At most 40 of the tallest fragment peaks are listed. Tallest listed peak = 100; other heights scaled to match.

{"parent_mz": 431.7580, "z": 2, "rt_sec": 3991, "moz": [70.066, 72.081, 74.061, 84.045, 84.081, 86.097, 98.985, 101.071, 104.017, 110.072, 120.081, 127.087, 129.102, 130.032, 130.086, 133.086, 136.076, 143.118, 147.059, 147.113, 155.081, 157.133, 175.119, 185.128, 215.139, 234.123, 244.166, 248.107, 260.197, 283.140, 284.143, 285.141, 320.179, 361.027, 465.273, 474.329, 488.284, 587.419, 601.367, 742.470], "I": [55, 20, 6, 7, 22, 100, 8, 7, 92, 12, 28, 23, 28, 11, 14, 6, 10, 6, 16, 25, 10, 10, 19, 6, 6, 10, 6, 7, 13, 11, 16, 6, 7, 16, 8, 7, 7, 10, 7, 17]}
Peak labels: 147.113 y1 +K | 260.197 y2 +L | 474.329 y4 +TL | 587.419 y5 +L | 129.102 y1-18 | 130.086 y1-17 | 147.059 a1 | 248.107 a2 | 74.061 imm T | 84.081 imm K-17 | 86.097 imm L/I
Hits:
1. C[Propionamide]TLTLLK [95%]
Modified residues: propionamide on C1
Chemical formula: C38H71N9O11S
Theoretical neutral mass: 861.4994 Da
Backbone bonds with an ion: 4 of 6
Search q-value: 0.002
Protein match: Protein virilizer homolog (VIRMA, Q69YN4)
Protein positions: 1008-1014
Taxon: Homo sapiens
Neutral mass: 861.501 Da
Stretches of unproven order: C1-T2, T4-L5

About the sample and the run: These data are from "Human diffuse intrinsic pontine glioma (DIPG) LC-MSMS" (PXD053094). Sample source (organism): Homo sapiens. Whole-cell lysates of DIPG cells immunoprecipitated with anti-Flag affinity gel, eluates run on SDS-PAGE, Coomassie-stained bands excised, in-gel digested and analysed by LC-MS/MS on a Q Exactive HF; database search against human UniProt at 1% FDR. Sample details: material: anti-Flag immunoprecipitate from whole-cell lysate; extract: Flag affinity pull-down, SDS-PAGE gel bands. Protein digestion was performed with trypsin. Fragmentation: HCD; instrument: Q Exactive HF.